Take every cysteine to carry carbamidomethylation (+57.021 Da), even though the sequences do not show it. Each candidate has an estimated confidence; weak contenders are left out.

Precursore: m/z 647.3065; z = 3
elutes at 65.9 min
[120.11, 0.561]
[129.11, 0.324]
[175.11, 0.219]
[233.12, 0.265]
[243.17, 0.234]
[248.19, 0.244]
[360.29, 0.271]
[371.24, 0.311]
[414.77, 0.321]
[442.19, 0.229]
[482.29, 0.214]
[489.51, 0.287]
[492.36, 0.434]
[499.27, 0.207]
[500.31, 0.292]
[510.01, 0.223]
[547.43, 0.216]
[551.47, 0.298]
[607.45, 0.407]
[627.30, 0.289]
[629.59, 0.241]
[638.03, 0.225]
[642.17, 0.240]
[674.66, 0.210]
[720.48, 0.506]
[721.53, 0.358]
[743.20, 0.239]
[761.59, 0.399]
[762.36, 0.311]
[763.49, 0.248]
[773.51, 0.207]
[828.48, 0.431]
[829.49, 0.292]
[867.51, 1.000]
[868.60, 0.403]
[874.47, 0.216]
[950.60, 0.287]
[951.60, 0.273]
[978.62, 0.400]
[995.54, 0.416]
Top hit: NQQAGPYSVQFLDDETK (very high)
Calculated monoisotopic mass: 1938.8959 Da
Bond coverage: 10 of 16
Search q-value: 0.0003
Protein: RAP domain-containing protein (TGME49_237010, S8EW79)
Protein positions: 559-575
Species: Toxoplasma gondii
Neutral mass: 1938.898 Da
Matched peaks:
imm. F 120.11
y1-H2O 129.11
b2 243.17
y2 248.19
y3-NH3 360.29
b3 371.24
b8-H2O²⁺ 414.77
b4 442.19
b5-NH3 482.29
y8-H2O²⁺ 489.51
y4 492.36
b5 499.27
y5 607.45
y6 720.48
b14-H2O²⁺ 773.51
b8-H2O 828.48
b8-H2O isotope 829.49
y7 867.51
y7 isotope 868.60
y8 995.54

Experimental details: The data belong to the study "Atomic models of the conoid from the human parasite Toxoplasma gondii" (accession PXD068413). Species: Toxoplasma gondii. Proteins were digested with trypsin. Mass spectrometer used: Orbitrap Eclipse. Fragments were measured at unit resolution, so match them within 0.5 m/z.